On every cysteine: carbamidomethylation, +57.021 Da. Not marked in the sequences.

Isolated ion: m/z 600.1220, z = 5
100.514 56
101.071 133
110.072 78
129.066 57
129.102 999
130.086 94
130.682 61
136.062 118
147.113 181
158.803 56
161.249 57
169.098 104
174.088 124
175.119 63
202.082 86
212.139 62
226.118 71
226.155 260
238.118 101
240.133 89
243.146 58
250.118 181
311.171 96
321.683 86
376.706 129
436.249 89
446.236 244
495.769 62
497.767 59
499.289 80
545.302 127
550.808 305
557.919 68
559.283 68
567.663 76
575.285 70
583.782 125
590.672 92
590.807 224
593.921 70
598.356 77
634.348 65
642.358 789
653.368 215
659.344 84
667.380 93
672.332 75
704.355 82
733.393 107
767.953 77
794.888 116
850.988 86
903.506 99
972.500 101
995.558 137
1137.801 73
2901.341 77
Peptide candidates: unknown
Precursor neutral mass: 2995.574 Da

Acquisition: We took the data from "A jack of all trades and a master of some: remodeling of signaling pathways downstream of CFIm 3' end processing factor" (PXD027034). Material from Homo sapiens was analysed. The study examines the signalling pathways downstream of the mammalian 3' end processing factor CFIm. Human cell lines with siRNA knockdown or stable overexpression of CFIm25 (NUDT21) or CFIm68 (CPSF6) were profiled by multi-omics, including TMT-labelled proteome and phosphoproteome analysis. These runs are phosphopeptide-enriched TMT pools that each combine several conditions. Recorded for this sample: material: cultured cells (cell line). The experiment used Q Exactive HF as its mass spectrometer.